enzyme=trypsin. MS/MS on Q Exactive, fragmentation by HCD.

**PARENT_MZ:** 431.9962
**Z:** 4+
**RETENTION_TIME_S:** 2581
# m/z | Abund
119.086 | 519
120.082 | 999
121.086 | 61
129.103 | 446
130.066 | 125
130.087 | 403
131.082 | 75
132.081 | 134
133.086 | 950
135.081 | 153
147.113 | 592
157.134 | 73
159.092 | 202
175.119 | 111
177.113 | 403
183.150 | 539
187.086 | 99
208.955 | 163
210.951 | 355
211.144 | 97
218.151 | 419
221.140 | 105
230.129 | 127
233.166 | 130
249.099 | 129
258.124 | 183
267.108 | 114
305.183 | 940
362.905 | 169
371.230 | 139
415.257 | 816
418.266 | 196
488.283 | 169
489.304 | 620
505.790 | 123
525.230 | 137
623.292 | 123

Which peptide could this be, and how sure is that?
AWEHVKPIFQAISAK - 99%

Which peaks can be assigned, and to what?
120.082 imm(F), 121.086 imm(F) 13C, 129.103 y1-H2O, 130.087 y1-NH3, 147.113 y1, 159.092 imm(W), 183.150 int PI-CO, 211.144 int PI, 218.151 y2, 230.129 a2, 249.099 int EH-H2O, 258.124 b2, 267.108 int EH, 305.183 y3, 418.266 y4, 489.304 y5, 623.292 b5

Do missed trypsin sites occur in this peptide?
Zero.